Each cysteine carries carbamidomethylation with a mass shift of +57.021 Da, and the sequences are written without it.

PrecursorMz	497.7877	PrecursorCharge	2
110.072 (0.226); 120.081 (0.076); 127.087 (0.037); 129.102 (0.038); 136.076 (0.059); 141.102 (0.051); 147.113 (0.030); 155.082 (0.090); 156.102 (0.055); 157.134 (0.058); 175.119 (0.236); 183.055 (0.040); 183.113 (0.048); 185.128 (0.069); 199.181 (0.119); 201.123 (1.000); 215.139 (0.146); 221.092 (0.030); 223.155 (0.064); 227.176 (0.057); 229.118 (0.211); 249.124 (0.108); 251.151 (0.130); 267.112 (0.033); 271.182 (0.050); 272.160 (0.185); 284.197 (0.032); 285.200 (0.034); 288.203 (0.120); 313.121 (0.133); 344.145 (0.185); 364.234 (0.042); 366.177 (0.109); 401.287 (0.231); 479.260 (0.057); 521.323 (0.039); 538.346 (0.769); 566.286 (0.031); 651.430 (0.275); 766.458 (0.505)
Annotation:
  110.072 immonium H
  175.119 y1
  199.181 int. II-CO
  201.123 a2
  223.155 int. IH-CO
  227.176 int. II
  229.118 b2
  251.151 int. IH
  288.203 y2
  344.145 b3
  364.234 int. IHI
  366.177 int. DIH
  401.287 y3
  479.260 int. IDIH
  521.323 y4-NH3
  538.346 y4
  651.430 y5
  766.458 y6
Assignment: DIDIHIIR
Estimated confidence: 0.99
Not ruled out: n/a
Monoisotopic mass: 993.5607 Da | Explained intensity: 75% | Cleavages seen: 6 of 7 | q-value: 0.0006 | Neutral mass: 993.561 Da | Residues the ladder does not order: D1-I2

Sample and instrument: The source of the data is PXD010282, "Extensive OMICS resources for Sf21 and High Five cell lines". The study covers Spodoptera frugiperda and Trichoplusia ni. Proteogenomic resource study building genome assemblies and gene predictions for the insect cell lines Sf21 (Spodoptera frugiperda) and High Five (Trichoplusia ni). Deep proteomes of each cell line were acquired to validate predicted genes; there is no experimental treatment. Sample conditions: strain: Sf21; material: cells; extract: tryptic peptides, high pH reversed-phase prefractionated; method: MaxQuant Andromeda peak list, HCD FTMS. Enzyme: trypsin. Multiply charged fragments may be listed at their singly charged m/z, since the data were charge-deconvoluted.